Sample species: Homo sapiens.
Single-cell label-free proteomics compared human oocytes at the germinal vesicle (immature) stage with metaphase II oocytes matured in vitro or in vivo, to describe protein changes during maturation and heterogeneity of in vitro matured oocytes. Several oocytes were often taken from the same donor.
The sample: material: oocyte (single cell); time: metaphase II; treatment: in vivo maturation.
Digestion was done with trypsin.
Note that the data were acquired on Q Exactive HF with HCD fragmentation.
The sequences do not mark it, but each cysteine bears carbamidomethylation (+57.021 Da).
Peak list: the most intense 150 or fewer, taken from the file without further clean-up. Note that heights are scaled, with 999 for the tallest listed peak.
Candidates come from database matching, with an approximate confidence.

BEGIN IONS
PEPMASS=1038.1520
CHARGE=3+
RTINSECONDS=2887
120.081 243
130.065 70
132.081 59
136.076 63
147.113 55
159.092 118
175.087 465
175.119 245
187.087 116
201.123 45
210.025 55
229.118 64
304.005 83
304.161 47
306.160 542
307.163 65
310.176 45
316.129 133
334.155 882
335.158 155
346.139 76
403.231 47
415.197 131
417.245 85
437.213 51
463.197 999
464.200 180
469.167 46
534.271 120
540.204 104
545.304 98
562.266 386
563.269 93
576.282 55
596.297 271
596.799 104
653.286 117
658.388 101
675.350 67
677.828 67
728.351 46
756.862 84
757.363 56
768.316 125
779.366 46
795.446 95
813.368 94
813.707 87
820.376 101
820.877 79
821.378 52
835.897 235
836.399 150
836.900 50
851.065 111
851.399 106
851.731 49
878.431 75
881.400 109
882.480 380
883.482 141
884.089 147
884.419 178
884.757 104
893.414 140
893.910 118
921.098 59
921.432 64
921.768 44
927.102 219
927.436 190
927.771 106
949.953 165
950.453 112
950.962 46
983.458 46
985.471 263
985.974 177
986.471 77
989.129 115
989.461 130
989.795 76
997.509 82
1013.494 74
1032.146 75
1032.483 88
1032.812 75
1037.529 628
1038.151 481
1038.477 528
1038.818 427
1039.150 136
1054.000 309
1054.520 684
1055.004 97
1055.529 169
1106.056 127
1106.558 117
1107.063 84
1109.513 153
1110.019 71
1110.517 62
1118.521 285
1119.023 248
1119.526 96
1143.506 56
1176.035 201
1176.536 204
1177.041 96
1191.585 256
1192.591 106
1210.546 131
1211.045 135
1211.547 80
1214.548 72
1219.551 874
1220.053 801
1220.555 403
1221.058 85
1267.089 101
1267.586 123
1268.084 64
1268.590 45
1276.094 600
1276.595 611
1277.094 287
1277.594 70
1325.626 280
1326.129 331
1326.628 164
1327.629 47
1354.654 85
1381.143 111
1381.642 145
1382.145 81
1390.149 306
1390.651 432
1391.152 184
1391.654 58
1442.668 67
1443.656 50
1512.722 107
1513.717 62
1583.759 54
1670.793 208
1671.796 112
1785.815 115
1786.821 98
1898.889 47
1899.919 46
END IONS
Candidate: FWEVISDEHAIDSAGTYHGDSHLQLER
Match confidence: near certain
Chemical formula: C137H198N38O46; Precursor mass error: +0.6 ppm; Bonds covered: 26 of 26; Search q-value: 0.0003; Precursor neutral mass: 3111.434 Da
Fragment ions:
* 175.119 = y_1
* 304.161 = y_2
* 417.245 = y_3
* 545.304 = y_4
* 658.388 = y_5
* 795.446 = y_6
* 882.480 = y_7
* 997.509 = y_8
* 1054.520 = y_9
* 1191.585 = y_10
* 596.297 = y_10^2
* 1354.654 = y_11
* 677.828 = y_11^2
* 728.351 = y_12^2
* 1512.722 = y_13
* 756.862 = y_13^2
* 1583.759 = y_14
* 1670.793 = y_15
* 835.897 = y_15^2
* 1785.815 = y_16
* 893.414 = y_16^2
* 1898.889 = y_17
* 949.953 = y_17^2
* 985.471 = y_18^2
* 1054.000 = y_19^2
* 1118.521 = y_20^2
* 1176.035 = y_21^2
* 1219.551 = y_22^2
* 1276.094 = y_23^2
* 1325.626 = y_24^2
* 884.089 = y_24^3
* 1390.149 = y_25^2
* 927.102 = y_25^3
* 989.129 = y_26^3
* 334.155 = b_2
* 463.197 = b_3
* 562.266 = b_4
* 675.350 = b_5
* 1143.506 = b_9
* 1214.548 = b_10
* 1442.668 = b_12
* 1109.513 = y_20-H2O^2
* 1210.546 = y_22-H2O^2
* 1267.089 = y_23-H2O^2
* 1381.143 = y_25-H2O^2
* 820.376 = b_15-H2O^2
* 306.160 = a_2
* 534.271 = a_4
* 1032.146 = precursor-H2O^3
* 1038.151 = precursor^3
* 201.123 = int(IS)
* 229.118 = int(EV)
* 316.129 = int(WE)
* 415.197 = int(WEV)
* 437.213 = int(HAID)
* 469.167 = int(SDEH)
* 120.081 = imm. F
* 136.076 = imm. Y
* 159.092 = imm. W
* 307.163 = a_2 isotope
* 335.158 = b_2 isotope
* 464.200 = b_3 isotope
* 563.269 = b_4 isotope
* 596.799 = y_10^2 isotope
* 757.363 = y_13^2 isotope
* 820.877 = b_15-H2O^2 isotope
* 821.378 = b_15-H2O^2 2nd isotope
* 836.399 = y_15^2 isotope
* 836.900 = y_15^2 2nd isotope
* 883.482 = y_7 isotope
* 884.419 = y_24^3 isotope
* 884.757 = y_24^3 2nd isotope
* 893.910 = y_16^2 isotope
* 927.436 = y_25^3 isotope
* 927.771 = y_25^3 2nd isotope
* 950.453 = y_17^2 isotope
* 950.962 = y_17^2 2nd isotope
* 985.974 = y_18^2 isotope
* 986.471 = y_18^2 2nd isotope
* 989.461 = y_26^3 isotope
* 989.795 = y_26^3 2nd isotope
* 1032.483 = precursor-H2O^3 isotope
* 1032.812 = precursor-H2O^3 2nd isotope
* 1038.477 = precursor^3 isotope
* 1038.818 = precursor^3 2nd isotope
* 1039.150 = precursor^3 3rd isotope
* 1055.529 = y_9 isotope
* 1110.019 = y_20-H2O^2 isotope
* 1110.517 = y_20-H2O^2 2nd isotope
* 1119.023 = y_20^2 isotope
* 1119.526 = y_20^2 2nd isotope
* 1176.536 = y_21^2 isotope
* 1177.041 = y_21^2 2nd isotope
* 1192.591 = y_10 isotope
* 1211.045 = y_22-H2O^2 isotope
* 1211.547 = y_22-H2O^2 2nd isotope
* 1220.053 = y_22^2 isotope
* 1220.555 = y_22^2 2nd isotope
* 1221.058 = y_22^2 3rd isotope
* 1267.586 = y_23-H2O^2 isotope
* 1268.084 = y_23-H2O^2 2nd isotope
* 1268.590 = y_23-H2O^2 3rd isotope
* 1276.595 = y_23^2 isotope
* 1277.094 = y_23^2 2nd isotope
* 1277.594 = y_23^2 3rd isotope
* 1326.129 = y_24^2 isotope
* 1326.628 = y_24^2 2nd isotope
* 1381.642 = y_25-H2O^2 isotope
* 1382.145 = y_25-H2O^2 2nd isotope
* 1390.651 = y_25^2 isotope
* 1391.152 = y_25^2 2nd isotope
* 1391.654 = y_25^2 3rd isotope
* 1513.717 = y_13 isotope
* 1671.796 = y_15 isotope
* 1786.821 = y_16 isotope